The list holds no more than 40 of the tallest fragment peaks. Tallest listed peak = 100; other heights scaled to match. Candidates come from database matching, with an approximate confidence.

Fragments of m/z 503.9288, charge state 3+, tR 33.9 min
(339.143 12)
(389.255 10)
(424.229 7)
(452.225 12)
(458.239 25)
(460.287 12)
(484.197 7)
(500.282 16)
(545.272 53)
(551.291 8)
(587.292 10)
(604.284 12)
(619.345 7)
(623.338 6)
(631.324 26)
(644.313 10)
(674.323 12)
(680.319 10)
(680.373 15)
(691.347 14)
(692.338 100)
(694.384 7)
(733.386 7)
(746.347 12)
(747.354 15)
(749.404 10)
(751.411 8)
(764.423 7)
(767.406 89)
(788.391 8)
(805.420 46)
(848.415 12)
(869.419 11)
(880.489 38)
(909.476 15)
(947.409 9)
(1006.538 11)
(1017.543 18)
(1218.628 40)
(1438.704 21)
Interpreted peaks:
| m/z | ion |
|---|---|
| 339.143 | int. GGSH |
| 389.255 | y3 |
| 460.287 | y4 |
| 680.373 | y6 |
| 691.347 | y13 2+ |
| 767.406 | y7 |
| 880.489 | y8 |
| 1017.543 | y9 |
| 1218.628 | y12 |
| 1438.704 | y14 |
Top candidate: AGYGGSHISGYATLR (confidence 0.90)
Mods: none
Mass error: +18.1 ppm
Species: Homo sapiens
Neutral mass: 1508.765 Da

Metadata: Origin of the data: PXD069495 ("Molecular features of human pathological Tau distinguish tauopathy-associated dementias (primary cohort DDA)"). The sample was obtained from Homo sapiens. Recorded for this sample: material: cerebral cortex; clinical group: chronic traumatic encephalopathy; extract: sarkosyl-insoluble fraction. Enzyme: trypsin. Spectra were acquired on timsTOF Pro.